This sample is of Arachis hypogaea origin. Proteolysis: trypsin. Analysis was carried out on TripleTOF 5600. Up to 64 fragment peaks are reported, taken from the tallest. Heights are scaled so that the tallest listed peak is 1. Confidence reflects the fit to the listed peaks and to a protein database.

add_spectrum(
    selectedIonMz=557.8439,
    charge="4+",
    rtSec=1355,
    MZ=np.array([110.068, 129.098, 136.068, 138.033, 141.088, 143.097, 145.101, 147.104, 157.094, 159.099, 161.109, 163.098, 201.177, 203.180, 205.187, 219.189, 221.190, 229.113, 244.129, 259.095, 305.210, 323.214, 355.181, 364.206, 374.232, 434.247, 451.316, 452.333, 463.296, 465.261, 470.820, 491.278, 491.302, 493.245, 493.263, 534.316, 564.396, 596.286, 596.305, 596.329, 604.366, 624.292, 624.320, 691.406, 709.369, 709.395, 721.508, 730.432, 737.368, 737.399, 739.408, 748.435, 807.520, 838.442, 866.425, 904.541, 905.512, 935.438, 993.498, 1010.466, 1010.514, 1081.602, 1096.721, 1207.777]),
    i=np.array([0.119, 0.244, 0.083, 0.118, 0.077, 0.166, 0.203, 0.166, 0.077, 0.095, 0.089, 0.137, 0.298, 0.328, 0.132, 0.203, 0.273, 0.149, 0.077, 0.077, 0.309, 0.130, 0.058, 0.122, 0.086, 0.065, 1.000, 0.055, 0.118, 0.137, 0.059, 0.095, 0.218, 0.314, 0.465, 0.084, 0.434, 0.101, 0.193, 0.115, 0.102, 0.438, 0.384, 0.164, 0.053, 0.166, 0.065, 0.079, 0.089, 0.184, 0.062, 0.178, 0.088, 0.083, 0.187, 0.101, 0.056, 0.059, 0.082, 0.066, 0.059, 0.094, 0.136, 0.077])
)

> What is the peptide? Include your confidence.
(+304.21)-WISGVGVEGVGK(+304.21)K(+304.21)
Match confidence: 99%
Runners-up: n/a

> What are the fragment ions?
451.316 [y(1)], 470.820 [y(3) 2+], 1096.721 [y(5)], 604.366 [b(2)], 691.406 [b(3)], 748.435 [b(4)], 463.296 [a(1)], 305.210 [intact tag]

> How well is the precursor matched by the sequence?
Calculated m/z 557.8437 implies an error of +0.4 ppm.

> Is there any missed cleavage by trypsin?
1 found, after K12.